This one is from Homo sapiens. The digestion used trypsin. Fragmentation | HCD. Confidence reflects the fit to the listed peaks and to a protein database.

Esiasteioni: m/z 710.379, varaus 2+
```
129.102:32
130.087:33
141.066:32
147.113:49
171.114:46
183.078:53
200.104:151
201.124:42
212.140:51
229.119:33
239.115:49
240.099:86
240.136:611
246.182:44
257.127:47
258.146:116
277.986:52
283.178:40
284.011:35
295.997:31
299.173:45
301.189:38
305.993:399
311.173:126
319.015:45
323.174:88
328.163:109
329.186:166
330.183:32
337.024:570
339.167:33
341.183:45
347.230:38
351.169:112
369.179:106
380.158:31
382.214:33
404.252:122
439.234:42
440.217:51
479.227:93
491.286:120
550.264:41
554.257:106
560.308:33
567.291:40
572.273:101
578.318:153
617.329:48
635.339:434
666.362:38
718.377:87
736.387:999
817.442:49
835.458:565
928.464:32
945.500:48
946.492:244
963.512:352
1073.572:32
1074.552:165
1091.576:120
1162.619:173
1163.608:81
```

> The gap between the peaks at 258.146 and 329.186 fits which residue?
The gap comes to 71.040. The residue that fits is alanine (A), residue mass 71.037.

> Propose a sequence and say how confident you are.
  GTVAQQVTGSSGTVK (prob. 99%)

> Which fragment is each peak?
y1-H2O 129.10 | y1-NH3 130.09 | b2-H2O 141.07 | y1 147.11 | internal VA 171.11 | internal AQ 200.10 | internal TV 201.12 | b3-H2O 240.14 | y2 246.18 | internal QQ 257.13 | b3 258.15 | internal VAQ 299.17 | a4 301.19 | b4-H2O 311.17 | internal AQQ 328.16 | b4 329.19 | y3 347.23 | y4 404.25 | b5-H2O 439.23 | b5-NH3 440.22 | y5 491.29 | y6-H2O 560.31 | b6-H2O 567.29 | y6 578.32 | y7-H2O 617.33 | y7 635.34 | b7-H2O 666.36 | y8-H2O 718.38 | y8 736.39 | y9-H2O 817.44 | y9 835.46 | y10-H2O 945.50 | y10-NH3 946.49 | y10 963.51 | y11-H2O 1073.57 | y11-NH3 1074.55 | y11 1091.58 | y12 1162.62

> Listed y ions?
y1, y2, y3, y4, y5, y6, y7, y8, y9, y10, y11 and y12.

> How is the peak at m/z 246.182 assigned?
Assignment for m/z 246.182: y2, i.e. the last 2 residues (VK), charge 1+.

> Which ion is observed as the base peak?
Identity of m/z 736.387: y8 - the last 8 residues (TGSSGTVK), charge 1+.